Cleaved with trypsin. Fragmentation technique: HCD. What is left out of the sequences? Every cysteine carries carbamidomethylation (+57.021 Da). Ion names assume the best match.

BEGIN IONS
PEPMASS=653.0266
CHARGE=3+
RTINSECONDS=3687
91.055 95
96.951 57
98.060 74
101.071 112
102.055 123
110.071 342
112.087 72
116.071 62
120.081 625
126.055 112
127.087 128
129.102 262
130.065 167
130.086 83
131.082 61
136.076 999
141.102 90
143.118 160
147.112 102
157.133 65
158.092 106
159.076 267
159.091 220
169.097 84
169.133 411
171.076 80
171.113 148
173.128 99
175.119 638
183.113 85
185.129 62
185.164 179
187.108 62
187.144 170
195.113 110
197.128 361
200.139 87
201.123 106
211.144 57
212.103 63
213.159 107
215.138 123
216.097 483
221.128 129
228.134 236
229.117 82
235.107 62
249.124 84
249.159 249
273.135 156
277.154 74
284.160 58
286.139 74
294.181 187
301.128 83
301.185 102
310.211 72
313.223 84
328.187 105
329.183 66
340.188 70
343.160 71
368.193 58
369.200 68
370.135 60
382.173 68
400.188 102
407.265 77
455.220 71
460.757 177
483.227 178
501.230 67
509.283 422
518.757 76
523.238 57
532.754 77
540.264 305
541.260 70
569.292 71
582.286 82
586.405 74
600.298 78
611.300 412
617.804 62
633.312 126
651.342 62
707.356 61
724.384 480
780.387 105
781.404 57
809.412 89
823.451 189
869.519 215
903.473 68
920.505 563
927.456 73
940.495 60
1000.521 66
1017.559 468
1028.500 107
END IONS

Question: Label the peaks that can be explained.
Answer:
110.071 → imm(H)
112.087 → imm(R-17)
131.082 → a2
158.092 → y1-17
159.076 → b2
175.119 → y1
216.097 → b3
228.134 → int GGL
286.139 → int LGD
294.181 → int PPV
301.185 → a4
310.211 → int PVL
328.187 → int DVL
329.183 → b4
343.160 → int GLGD
368.193 → b5-18
369.200 → y3
407.265 → int LPPV
460.757 → y9^2+
501.230 → b6
509.283 → y10^2+
523.238 → y5-17
540.264 → y5
582.286 → b7-18
600.298 → b7
611.300 → y6
707.356 → y7-17
724.384 → y7
809.412 → b10-18
823.451 → y8
903.473 → y9-17
920.505 → y9
1017.559 → y10

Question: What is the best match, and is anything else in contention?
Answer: TGGLGDVLGGLPPVLAGNGHR (prob. 0.99)

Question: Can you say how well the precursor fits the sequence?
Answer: Compared with the calculated m/z (653.0253), the error amounts to +2.0 ppm.

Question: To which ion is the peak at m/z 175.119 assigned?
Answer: The peak at m/z 175.119 is y1: the last residue (R), charge 1+.

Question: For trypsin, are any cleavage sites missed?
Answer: Zero missed sites.

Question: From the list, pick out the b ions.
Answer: b2, b3, b4, b6 and b7.